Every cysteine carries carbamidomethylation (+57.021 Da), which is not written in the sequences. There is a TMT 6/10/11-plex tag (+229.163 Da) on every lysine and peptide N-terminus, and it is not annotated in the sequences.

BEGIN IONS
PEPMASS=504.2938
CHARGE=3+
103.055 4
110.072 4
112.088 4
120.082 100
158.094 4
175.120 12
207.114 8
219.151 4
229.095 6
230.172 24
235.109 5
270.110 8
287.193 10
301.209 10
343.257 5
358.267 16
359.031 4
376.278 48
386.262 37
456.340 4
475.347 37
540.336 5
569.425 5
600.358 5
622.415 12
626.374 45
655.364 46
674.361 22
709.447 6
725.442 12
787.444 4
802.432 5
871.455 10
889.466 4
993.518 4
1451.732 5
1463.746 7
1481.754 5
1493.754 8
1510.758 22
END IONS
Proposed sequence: GVPGDFSFVK
Probability correct: 99%
Close rivals: n/a
Molecular formula: C66[13C]8H113N13[15N]2O18
Calculated mass: 1509.8597 Da
Matched intensity: 65%
Cleavages seen: 8 of 9
Source protein: Aminotransferase (tyrB1, Q0KCH9)
Measured neutral mass: 1509.860 Da
Residues whose order the peaks leave open: P3-G4
Peak assignments: [(120.082, "F immonium"), (207.114, "int(FS-CO)"), (230.172, "cleaved tag"), (235.109, "int(FS)"), (270.110, "int(PGD)"), (287.193, "b1"), (358.267, "a2"), (376.278, "y1"), (386.262, "b2"), (475.347, "y2"), (540.336, "b4"), (622.415, "y3"), (655.364, "b5"), (709.447, "y4"), (802.432, "b6"), (871.455, "b7-H2O"), (889.466, "b7")]

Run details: The sample was prepared from Cupriavidus necator H16. Proteins were subjected to digestion with trypsin. Source instrument: Q Exactive. Fragment peaks have been charge-reduced to 1+ wherever their charge could be determined.